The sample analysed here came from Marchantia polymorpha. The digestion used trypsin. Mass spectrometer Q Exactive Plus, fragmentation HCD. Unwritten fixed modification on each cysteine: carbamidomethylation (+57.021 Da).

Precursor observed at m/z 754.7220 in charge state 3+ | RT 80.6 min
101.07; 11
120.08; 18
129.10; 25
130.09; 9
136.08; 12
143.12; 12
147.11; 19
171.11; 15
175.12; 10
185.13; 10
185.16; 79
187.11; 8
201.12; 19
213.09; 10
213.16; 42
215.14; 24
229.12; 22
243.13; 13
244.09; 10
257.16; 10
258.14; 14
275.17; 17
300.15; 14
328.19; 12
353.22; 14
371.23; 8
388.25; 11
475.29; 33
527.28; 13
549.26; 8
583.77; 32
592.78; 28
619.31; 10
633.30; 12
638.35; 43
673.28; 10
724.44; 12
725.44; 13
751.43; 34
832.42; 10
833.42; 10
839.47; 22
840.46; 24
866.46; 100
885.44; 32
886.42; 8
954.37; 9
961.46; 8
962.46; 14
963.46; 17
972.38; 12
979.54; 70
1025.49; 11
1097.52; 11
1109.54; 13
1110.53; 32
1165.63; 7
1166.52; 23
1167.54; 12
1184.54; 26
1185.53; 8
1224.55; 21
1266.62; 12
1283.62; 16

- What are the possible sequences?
  VLDQAKDDPDSVIDIYSLQK
Match confidence: 99%
Could also be: none

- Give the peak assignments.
  y1	147.11
y2	275.17
y3	388.25
y4	475.29
y5	638.35
y6	751.43
y7	866.46
y8	979.54
y18 2+	1025.49
b2	213.16
b3	328.19
b5	527.28
b10	1097.52
b10 2+	549.26
b11	1184.54
b11 2+	592.78
b12	1283.62
y1-H2O	129.10
y1-NH3	130.09
y2-H2O	257.16
y2-NH3	258.14
y3-NH3	371.23
b11-H2O 2+	583.77
b12-H2O 2+	633.30
a2	185.16
SV internal	187.11
SL internal	201.12
DP internal	213.09
LD internal	229.12
DQ internal	244.09
imm(Q)	101.07
imm(Y)	136.08